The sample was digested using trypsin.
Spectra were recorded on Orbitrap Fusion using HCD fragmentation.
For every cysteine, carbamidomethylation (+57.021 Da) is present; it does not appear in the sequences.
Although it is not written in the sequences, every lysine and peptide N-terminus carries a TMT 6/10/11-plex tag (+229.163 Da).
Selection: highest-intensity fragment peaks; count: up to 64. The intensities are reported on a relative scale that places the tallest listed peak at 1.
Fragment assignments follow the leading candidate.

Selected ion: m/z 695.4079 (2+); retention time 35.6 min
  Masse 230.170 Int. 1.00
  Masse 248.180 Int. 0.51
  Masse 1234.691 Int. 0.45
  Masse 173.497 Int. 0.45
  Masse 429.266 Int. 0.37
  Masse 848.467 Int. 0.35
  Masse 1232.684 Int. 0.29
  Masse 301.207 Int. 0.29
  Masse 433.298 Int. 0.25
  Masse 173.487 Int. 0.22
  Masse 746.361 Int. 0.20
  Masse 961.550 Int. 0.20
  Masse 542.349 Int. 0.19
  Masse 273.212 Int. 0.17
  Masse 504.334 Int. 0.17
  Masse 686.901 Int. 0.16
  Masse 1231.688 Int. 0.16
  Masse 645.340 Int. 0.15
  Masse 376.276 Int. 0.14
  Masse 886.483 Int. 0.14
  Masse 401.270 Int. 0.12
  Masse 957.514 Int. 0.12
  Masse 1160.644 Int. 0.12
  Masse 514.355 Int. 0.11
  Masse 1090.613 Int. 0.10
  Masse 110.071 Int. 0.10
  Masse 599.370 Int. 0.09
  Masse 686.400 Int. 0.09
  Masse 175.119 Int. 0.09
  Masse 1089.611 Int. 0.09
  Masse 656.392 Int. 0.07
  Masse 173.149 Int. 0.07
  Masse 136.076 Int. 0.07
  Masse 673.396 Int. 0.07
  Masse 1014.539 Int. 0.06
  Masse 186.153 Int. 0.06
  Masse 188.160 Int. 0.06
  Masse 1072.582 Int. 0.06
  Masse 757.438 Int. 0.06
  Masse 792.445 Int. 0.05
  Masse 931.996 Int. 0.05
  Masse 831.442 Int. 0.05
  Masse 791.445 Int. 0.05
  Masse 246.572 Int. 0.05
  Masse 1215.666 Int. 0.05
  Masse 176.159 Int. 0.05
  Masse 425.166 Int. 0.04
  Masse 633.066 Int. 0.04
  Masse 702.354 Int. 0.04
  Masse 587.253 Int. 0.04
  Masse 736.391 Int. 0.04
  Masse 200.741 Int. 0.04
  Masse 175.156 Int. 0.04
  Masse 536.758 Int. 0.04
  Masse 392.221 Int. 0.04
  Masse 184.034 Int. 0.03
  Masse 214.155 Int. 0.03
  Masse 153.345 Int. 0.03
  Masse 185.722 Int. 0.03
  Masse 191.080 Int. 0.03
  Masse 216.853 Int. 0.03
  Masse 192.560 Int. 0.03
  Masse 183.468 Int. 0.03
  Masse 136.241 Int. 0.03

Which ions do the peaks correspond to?
376.28 is y(1) +K, 433.30 is y(2) +G, 504.33 is y(3) +A, 791.45 is y(6) +GTE, 848.47 is y(7) +G, 961.55 is y(8) +L, 1089.61 is y(9) +Q, 301.21 is b(1) +A, 429.27 is b(2) +Q, 542.35 is b(3) +L, 599.37 is b(4) +G, 656.39 is b(5) +G, 757.44 is b(6) +T, 886.48 is b(7) +E, 957.51 is b(8) +A, 1014.54 is b(9) +G, 831.44 is y(7)-NH3, 1072.58 is y(9)-NH3, 273.21 is a(1), 401.27 is a(2), 514.36 is a(3), 686.40 is precursor-H2O++, 686.90 is precursor-NH3++, 230.17 is intact tag, 1090.61 is y(9) isotope

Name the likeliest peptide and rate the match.
AQLGGTEAGK
Est. probability: 99%